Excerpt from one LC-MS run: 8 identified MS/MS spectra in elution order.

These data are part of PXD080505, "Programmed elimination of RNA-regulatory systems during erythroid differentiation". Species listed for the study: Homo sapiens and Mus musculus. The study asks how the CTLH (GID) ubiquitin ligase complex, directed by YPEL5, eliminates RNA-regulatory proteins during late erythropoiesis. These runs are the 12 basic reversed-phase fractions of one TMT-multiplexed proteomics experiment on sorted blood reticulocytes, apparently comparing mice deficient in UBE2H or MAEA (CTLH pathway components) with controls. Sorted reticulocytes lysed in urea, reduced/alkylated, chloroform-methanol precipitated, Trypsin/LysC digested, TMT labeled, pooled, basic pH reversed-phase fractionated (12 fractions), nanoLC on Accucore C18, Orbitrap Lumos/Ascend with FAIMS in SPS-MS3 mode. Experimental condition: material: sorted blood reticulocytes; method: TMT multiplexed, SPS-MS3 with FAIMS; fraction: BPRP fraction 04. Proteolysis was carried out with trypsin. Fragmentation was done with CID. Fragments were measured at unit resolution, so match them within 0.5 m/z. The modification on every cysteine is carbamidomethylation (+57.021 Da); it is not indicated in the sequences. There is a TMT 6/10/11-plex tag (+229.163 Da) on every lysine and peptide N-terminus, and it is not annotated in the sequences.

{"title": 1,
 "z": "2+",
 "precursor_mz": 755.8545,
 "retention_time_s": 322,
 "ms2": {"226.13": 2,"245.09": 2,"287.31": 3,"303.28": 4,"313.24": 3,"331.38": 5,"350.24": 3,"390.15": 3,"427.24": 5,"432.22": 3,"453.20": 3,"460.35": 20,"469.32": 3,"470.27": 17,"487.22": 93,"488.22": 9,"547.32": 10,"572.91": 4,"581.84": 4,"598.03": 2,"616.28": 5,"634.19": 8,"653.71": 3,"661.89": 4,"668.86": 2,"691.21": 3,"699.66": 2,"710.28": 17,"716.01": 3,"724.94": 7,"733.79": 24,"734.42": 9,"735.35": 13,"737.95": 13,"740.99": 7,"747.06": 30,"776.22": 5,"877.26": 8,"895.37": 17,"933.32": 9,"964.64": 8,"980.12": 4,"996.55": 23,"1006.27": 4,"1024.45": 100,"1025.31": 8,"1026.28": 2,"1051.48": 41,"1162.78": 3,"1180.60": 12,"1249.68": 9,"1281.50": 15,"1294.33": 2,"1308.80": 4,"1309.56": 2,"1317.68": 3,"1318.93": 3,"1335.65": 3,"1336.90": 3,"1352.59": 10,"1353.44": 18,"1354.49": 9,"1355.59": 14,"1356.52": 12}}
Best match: TESSTCEPQSR 0.99
Explained intensity: 63%
Protein: Protein FAM114A2 (Fam114a2, Q8VE88)
Order not fixed by the main ion series: S10-R11
Fragment assignments: 245.09 (y2-NH3), 303.28 (a1), 331.38 (b1), 390.15 (y3), 432.22 (a2), 460.35 (b2), 469.32 (y4-H2O), 470.27 (y4-NH3), 487.22 (y4), 488.22 (y4 13C), 547.32 (b3), 634.19 (b4), 735.35 (b5), 747.06 (parent-H2O++), 776.22 (y6), 877.26 (y7), 895.37 (b6), 996.55 (a7), 1024.45 (b7), 1025.31 (b7 13C), 1051.48 (y9), 1180.60 (y10), 1249.68 (b9)

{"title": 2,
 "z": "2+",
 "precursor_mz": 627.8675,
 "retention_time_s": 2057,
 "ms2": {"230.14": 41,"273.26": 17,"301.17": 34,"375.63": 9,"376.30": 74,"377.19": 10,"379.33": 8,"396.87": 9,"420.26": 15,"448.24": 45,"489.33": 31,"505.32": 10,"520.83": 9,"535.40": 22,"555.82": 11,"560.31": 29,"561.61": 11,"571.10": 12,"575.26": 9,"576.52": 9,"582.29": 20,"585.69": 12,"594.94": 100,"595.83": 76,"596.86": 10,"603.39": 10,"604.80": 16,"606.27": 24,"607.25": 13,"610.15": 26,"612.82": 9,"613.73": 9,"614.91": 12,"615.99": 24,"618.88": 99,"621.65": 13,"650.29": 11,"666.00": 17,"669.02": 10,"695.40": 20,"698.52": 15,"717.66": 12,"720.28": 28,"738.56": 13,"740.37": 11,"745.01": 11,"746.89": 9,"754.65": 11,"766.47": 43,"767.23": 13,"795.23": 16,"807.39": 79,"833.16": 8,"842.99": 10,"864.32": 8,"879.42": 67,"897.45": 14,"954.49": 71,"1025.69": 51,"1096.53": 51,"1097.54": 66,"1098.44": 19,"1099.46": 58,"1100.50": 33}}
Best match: AFSCALK 0.99
Explained intensity: 41%
Protein: WD repeat and HMG-box DNA-binding protein 1 (Wdhd1, P59328)
Order not fixed by the main ion series: none
Fragment assignments: 273.26 (a1), 301.17 (b1), 376.30 (y1), 377.19 (y1 13C), 420.26 (a2), 448.24 (b2), 489.33 (y2), 535.40 (b3), 560.31 (y3), 618.88 (parent-H2O++), 695.40 (b4), 720.28 (y4), 766.47 (b5), 807.39 (y5), 879.42 (b6), 954.49 (y6)

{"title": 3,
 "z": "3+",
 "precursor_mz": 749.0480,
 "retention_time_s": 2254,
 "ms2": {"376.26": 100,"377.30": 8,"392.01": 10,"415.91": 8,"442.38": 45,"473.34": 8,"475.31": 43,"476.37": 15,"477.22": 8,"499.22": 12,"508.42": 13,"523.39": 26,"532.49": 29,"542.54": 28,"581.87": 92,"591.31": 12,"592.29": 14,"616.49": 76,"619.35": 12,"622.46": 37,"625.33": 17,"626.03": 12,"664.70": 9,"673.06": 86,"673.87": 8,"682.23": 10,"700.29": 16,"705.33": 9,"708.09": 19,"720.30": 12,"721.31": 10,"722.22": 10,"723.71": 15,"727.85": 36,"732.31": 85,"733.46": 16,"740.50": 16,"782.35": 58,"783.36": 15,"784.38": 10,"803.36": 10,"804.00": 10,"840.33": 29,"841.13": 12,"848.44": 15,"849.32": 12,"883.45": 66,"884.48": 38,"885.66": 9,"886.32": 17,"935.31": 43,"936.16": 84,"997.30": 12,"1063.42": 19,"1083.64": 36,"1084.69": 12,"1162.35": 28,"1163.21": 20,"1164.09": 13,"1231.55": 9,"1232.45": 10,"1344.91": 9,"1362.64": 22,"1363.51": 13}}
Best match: EEMTQSQVSITCM(+15.99)VK 0.99
Explained intensity: 69%
Order not fixed by the main ion series: E1-M3, S6-Q7
Fragment assignments: 376.26 (y1), 377.30 (y1 13C), 442.38 (y5++), 475.31 (y2), 476.37 (y2 13C), 523.39 (b7-H2O++), 532.49 (b7++), 542.54 (y7++), 581.87 (b8++), 591.31 (a3), 592.29 (y8++), 616.49 (b9-H2O++), 619.35 (b3), 622.46 (y3), 625.33 (b9++), 673.06 (b10-H2O++), 720.30 (b4), 732.31 (b11++), 782.35 (y4), 783.36 (y4 13C), 803.36 (b12-H2O++), 848.44 (b5), 883.45 (y5), 884.48 (y5 13C), 886.32 (b13++), 935.31 (b6 or b14++), 1063.42 (b7), 1083.64 (y7), 1084.69 (y7 13C), 1231.55 (b9-H2O), 1362.64 (b10), 1363.51 (b10 13C)

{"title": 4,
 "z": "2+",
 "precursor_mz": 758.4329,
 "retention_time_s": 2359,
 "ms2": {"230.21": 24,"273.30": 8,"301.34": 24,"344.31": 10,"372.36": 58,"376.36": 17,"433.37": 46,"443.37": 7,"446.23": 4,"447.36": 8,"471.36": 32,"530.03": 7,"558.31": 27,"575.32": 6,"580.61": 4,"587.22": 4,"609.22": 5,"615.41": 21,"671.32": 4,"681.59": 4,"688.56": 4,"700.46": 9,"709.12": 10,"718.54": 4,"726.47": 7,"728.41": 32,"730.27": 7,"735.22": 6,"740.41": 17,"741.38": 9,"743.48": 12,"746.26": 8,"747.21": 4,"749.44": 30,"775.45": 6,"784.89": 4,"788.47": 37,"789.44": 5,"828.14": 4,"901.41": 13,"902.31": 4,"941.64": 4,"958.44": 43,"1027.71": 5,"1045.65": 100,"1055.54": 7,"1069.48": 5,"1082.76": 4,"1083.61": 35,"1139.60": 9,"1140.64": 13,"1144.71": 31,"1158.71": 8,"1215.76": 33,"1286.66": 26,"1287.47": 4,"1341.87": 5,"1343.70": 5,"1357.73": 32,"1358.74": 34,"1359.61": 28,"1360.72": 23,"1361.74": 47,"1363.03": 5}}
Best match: FGSGYSLQAK 0.90
Explained intensity: 13%
Protein: Phospholipid-transporting ATPase ABCA3 (Abca3, Q8R420)
Order not fixed by the main ion series: S3-Y5
Fragment assignments: 376.36 (y1), 447.36 (y2), 558.31 (y3-NH3), 575.32 (y3), 671.32 (y4-NH3), 688.56 (y4), 749.44 (parent-H2O++), 775.45 (y5), 941.64 (b7), 1069.48 (b8), 1082.76 (y8), 1139.60 (y9), 1140.64 (b9)

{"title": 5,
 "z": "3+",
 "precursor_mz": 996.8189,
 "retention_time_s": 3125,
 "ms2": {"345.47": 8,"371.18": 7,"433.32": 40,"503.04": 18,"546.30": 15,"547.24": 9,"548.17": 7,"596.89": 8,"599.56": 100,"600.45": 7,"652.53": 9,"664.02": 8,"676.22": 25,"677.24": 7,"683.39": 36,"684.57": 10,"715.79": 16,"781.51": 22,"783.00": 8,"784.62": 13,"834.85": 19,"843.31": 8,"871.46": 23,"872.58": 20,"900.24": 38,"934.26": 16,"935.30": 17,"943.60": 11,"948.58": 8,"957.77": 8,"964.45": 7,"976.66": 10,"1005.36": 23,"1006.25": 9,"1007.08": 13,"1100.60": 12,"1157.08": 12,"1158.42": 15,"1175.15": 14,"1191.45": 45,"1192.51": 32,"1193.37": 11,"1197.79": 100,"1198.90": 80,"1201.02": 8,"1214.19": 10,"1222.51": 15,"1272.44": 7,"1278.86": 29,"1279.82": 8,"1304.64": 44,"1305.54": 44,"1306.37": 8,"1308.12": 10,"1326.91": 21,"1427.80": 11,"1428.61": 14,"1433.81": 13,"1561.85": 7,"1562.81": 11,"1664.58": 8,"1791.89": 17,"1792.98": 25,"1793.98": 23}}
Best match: DSEDEEAWIQETEPSAASTHLGK 0.99
Explained intensity: 65%
Protein: Spectrin alpha chain, erythrocytic 1 (Spta1, P08032)
Order not fixed by the main ion series: D1-D4, Q10-E11, S15-A17, G22-K23
Fragment assignments: 433.32 (y2), 546.30 (y3), 599.56 (y10++), 664.02 (y11++), 676.22 (b4), 677.24 (b4 13C), 683.39 (y4), 684.57 (y4 13C), 781.51 (b11++), 784.62 (y5), 843.31 (y14++), 871.46 (y6), 934.26 (b6), 1005.36 (b7), 1006.25 (b7 13C), 1100.60 (y9), 1157.08 (y19++), 1191.45 (b8), 1192.51 (b8 13C), 1197.79 (y10), 1198.90 (y10 13C), 1222.51 (b20++), 1278.86 (b21++ or y21++), 1304.64 (b9), 1305.54 (b9 13C), 1326.91 (y11), 1427.80 (y12), 1561.85 (b11), 1791.89 (b13)

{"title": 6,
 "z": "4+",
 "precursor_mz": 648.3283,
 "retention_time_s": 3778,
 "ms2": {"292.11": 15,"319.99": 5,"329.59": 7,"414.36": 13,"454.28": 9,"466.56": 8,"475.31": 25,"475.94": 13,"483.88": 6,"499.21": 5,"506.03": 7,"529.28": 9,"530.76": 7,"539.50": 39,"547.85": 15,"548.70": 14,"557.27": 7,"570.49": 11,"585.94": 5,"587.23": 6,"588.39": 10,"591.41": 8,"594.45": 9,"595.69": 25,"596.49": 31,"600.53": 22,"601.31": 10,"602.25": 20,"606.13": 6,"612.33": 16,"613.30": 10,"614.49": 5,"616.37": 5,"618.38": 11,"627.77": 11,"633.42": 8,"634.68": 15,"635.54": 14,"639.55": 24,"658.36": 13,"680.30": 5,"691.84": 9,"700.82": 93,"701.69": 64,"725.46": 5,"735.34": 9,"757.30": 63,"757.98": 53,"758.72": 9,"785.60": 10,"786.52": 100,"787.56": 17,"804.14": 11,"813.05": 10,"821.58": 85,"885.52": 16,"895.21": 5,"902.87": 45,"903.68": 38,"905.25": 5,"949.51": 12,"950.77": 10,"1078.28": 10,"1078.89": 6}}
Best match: LADEQYQLLSSAHAVEM(+15.99)FHR 0.99
Explained intensity: 43%
Protein: Spectrin alpha chain, erythrocytic 1 (Spta1, P08032)
Order not fixed by the main ion series: L1-A2, L9-S11, A12-H13, A14-V15, M17-R20
Fragment assignments: 414.36 (b2), 529.28 (b3), 539.50 (b7++), 557.27 (y9++), 606.13 (y4), 658.36 (b4), 700.82 (y12++), 735.34 (y5), 757.30 (y13++), 786.52 (b5), 787.56 (b5 13C), 821.58 (y14++), 902.87 (y15++), 905.25 (y7), 949.51 (b6)

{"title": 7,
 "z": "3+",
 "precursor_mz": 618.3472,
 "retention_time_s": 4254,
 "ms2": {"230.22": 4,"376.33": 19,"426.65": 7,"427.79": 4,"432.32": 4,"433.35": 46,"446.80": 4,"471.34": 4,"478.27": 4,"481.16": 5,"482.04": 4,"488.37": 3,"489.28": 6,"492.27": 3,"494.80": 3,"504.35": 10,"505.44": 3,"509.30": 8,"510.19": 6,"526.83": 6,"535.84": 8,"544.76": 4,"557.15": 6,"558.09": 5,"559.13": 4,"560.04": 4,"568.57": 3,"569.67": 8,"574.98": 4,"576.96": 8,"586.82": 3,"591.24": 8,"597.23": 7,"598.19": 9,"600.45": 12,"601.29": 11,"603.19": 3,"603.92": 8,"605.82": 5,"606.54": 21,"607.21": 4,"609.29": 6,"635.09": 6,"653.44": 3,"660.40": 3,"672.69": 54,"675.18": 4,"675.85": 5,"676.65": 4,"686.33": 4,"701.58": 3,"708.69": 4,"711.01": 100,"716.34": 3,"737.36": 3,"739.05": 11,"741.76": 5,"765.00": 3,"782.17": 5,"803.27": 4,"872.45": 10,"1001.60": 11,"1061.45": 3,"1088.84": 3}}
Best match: LLLATMESM(+15.99)NAGK 0.99
Explained intensity: 40%
Protein: Aldehyde dehydrogenase, cytosolic 1 (Aldh1a7, O35945)
Order not fixed by the main ion series: L1-M6, S8-N10
Fragment assignments: 376.33 (y1), 433.35 (y2), 504.35 (y3), 505.44 (y3 13C), 535.84 (b8-H2O++), 600.45 (y4-H2O), 711.01 (b11++), 872.45 (b6), 1001.60 (b7)

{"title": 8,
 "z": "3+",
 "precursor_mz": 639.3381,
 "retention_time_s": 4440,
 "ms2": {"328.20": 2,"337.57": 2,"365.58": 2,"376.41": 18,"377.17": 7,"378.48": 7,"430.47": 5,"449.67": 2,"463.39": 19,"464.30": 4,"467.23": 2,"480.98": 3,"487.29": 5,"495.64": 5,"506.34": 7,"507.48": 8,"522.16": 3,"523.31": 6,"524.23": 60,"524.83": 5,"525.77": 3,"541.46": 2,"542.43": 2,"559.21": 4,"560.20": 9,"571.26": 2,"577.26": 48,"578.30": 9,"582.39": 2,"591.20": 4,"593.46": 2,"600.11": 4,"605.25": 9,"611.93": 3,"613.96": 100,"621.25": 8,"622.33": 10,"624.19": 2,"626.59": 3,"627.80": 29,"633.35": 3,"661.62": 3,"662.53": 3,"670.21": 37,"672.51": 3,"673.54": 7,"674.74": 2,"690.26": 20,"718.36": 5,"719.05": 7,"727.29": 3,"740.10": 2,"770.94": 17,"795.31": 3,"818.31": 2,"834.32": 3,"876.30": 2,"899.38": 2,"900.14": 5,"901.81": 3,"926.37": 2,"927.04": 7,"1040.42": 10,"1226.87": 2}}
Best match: YISDSMNWLNSK 0.99
Explained intensity: 55%
Protein: Heat shock 70 kDa protein 4L (Hspa4l, P48722)
Order not fixed by the main ion series: Y1-I2, D4-S5
Fragment assignments: 376.41 (y1), 463.39 (y2), 464.30 (y2 13C), 506.34 (b2), 560.20 (y3-NH3), 577.26 (y3), 578.30 (y3 13C), 593.46 (b3), 605.25 (y8++ or b8-H2O++), 613.96 (b8++), 662.53 (y9++), 670.21 (b9++), 690.26 (y4 or b4-H2O), 727.29 (b10++), 770.94 (b11++), 795.31 (b5), 926.37 (b6), 1040.42 (b7)